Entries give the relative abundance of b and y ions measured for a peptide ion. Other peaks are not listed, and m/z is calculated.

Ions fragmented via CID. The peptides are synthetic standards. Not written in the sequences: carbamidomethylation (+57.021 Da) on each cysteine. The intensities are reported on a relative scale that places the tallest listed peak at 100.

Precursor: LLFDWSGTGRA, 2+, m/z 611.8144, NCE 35
227.175	29	b2
246.156	2	y2
303.178	9	y3
367.683	3	y7++
374.244	7	b3
404.225	10	y4
425.196	1	y8++
461.247	49	y5
489.271	28	b4
498.730	48	y9++
548.279	63	y6
555.272	8	y10++
567.291	58	b10++
675.350	25	b5
734.358	42	y7
762.382	17	b6
819.404	4	b7
849.385	45	y8
920.451	5	b8
977.473	2	b9
996.453	100	y9
1109.537	2	y10

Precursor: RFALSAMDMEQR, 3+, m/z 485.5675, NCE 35
152.092	2	y2++
175.119	12	y1
188.111	1	b3++
216.614	2	y3++
282.134	12	y4++
288.169	8	b5++
303.178	24	y2
304.177	6	b2
323.687	15	b6++
339.647	44	y5++
375.214	17	b3
389.207	68	b7++
405.168	53	y6++
432.220	60	y3
440.686	24	y7++
446.721	77	b8++
488.298	7	b4
512.241	47	b9++
540.744	3	y9++
563.261	42	y4
575.330	18	b5
576.762	40	b10++
646.367	99	b6
649.797	7	y11++
678.288	100	y5
777.408	20	b7
809.328	15	y6
880.365	1	y7
892.435	21	b8
967.397	1	y8
1023.475	1	b9
1152.518	1	b10

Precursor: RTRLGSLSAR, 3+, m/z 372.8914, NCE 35
167.098	2	y3++
175.119	65	y1
207.632	30	b3++
223.640	7	y4++
246.156	16	y2
258.156	11	b2
267.156	1	y5++
292.685	12	b5++
295.666	3	y6++
333.188	99	y3
336.201	21	b6++
392.743	11	b7++
414.257	9	b3
430.259	10	y8++
436.259	71	b8++
446.272	45	y4
471.778	88	b9++
480.783	100	y9++
527.341	2	b4
533.304	24	y5
584.363	1	b5
590.326	23	y6
703.410	14	y7
784.479	1	b7
871.511	1	b8

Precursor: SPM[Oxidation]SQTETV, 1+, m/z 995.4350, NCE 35
332.127	8	b3
348.177	1	y3
419.159	7	b4
449.224	1	y4
547.218	66	b5
577.283	5	y5
648.266	46	b6
664.315	13	y6
777.308	100	b7
811.350	20	y7
878.356	91	b8
908.403	4	y8

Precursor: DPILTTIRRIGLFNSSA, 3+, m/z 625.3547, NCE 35
177.087	1	y2
213.087	3	b2
264.119	1	y3
326.171	14	b3
378.162	1	y4
439.255	12	b4
525.230	3	y5
533.822	2	b9++
540.303	5	b5
560.815	26	y10++
618.875	1	b11++
638.314	1	y6
641.350	1	b6
667.881	11	y12++
675.417	7	b12++
695.336	2	y7
718.404	75	y13++
748.951	9	b13++
754.435	2	b7
774.946	87	y14++
805.972	41	b14++
808.420	3	y8
831.489	28	y15++
849.489	100	b15++
880.015	1	y16++
893.005	92	b16++
910.536	1	b8
964.521	1	y9
1066.637	1	b9
1120.622	1	y10
1179.721	1	b10
1236.742	1	b11
1548.886	1	y14

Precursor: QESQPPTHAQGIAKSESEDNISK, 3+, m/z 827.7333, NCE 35
234.145	1	y2
258.108	1	b2
345.140	1	b3
347.229	1	y3
396.690	1	y7++
453.209	1	b8++
461.212	6	y8++
461.272	6	y4
473.199	2	b4
504.728	1	y9++
568.775	2	y10++
576.299	2	y5
581.268	1	b11++
604.294	3	y11++
637.810	1	b12++
660.836	1	y12++
667.305	1	b6
673.328	1	b13++
689.346	3	y13++
705.341	1	y6
737.376	2	b14++
753.376	2	y14++
768.352	1	b7
788.894	5	y15++
792.373	5	y7
845.413	1	b16++
857.424	4	y16++
888.929	3	b17++
905.411	1	b8
907.948	1	y17++
921.416	2	y8
953.451	1	b18++
956.474	12	y18++
976.448	1	b9
1005.000	100	y19++
1008.448	11	y9
1010.964	3	b19++
1069.030	2	y20++
1104.507	1	b10
1112.546	19	y21++
1124.527	1	b21++
1136.543	4	y10
1161.528	1	b11
1168.043	2	b22++
1207.580	3	y11
1274.612	1	b12
1320.664	1	y12
1345.650	1	b13
1377.686	1	y13
1473.745	1	b14
1505.744	1	y14
1560.776	1	b15
1576.781	1	y15
1911.941	1	y18

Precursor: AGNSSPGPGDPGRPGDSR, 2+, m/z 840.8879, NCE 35
243.109	1	b3
262.151	56	y2
330.141	1	b4
377.178	1	y3
417.173	2	b5
434.199	1	y4
507.242	1	y10++
514.226	4	b6
531.252	24	y5
571.247	6	b7
575.765	1	b13++
584.279	1	y12++
624.292	5	b14++
632.805	14	y13++
668.300	26	b8
676.321	3	y14++
687.353	12	y6
710.316	1	b16++
719.837	3	y15++
725.321	2	b9
744.375	3	y7
776.859	3	y16++
805.369	61	y17++
841.427	1	y8
956.454	2	y9
994.422	1	b12
1013.476	1	y10
1110.529	1	y11
1150.524	14	b13
1167.550	1	y12
1247.576	3	b14
1264.603	1	y13
1304.598	1	b15
1419.625	100	b16
1438.667	1	y15
1506.657	1	b17

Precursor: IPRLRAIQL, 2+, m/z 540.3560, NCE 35
211.144	1	b2
260.160	1	y2
318.719	3	b5++
354.237	2	b6++
357.237	1	y6++
367.245	1	b3
373.245	1	y3
410.779	5	b7++
435.288	4	y7++
444.282	1	y4
480.329	1	b4
483.814	100	y8++
600.383	1	y5
636.430	1	b5
707.468	1	b6
713.467	5	y6
820.552	2	b7
869.568	1	y7
948.610	1	b8
966.621	1	y8

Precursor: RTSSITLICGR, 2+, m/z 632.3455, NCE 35
232.140	16	y2
258.156	23	b2
273.156	13	b5++
345.188	28	b3
360.197	4	y6++
380.222	7	b7++
392.171	17	y3
432.220	19	b4
460.255	9	y8++
505.255	36	y4
545.290	23	b10++
545.304	23	b5
554.295	26	y10++
618.339	39	y5
646.352	17	b6
719.387	32	y6
759.436	85	b7
832.471	15	y7
872.520	100	b8
919.503	17	y8
1006.535	67	y9
1032.551	24	b9
1089.572	85	b10
1107.583	82	y10

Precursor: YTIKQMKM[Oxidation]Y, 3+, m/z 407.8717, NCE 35
182.081	29	y1
229.109	2	y3++
265.118	22	b2
317.682	4	b5++
329.117	3	y2
378.202	3	b3
383.202	1	b6++
422.706	10	y6++
447.249	7	b7++
457.212	5	y3
479.248	100	y7++
506.297	6	b4
520.767	34	b8++
529.772	71	y8++
588.252	4	y4
634.356	14	b5
716.311	3	y5
765.396	1	b6
844.406	1	y6
893.491	1	b7

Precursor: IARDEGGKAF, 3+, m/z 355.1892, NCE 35
166.086	4	y1
171.118	1	b3++
183.113	1	y3++
185.128	4	b2
211.624	1	y4++
228.632	19	b4++
237.123	3	y2
240.134	7	y5++
293.153	11	b5++
304.656	1	y6++
321.664	2	b6++
341.230	3	b3
350.175	1	b7++
365.218	1	y3
414.222	1	b8++
422.240	4	y4
440.220	26	y8++
449.741	7	b9++
456.257	4	b4
475.738	100	y9++
479.261	17	y5
585.299	4	b5
608.304	6	y6
642.321	1	b6
699.342	1	b7
723.331	1	y7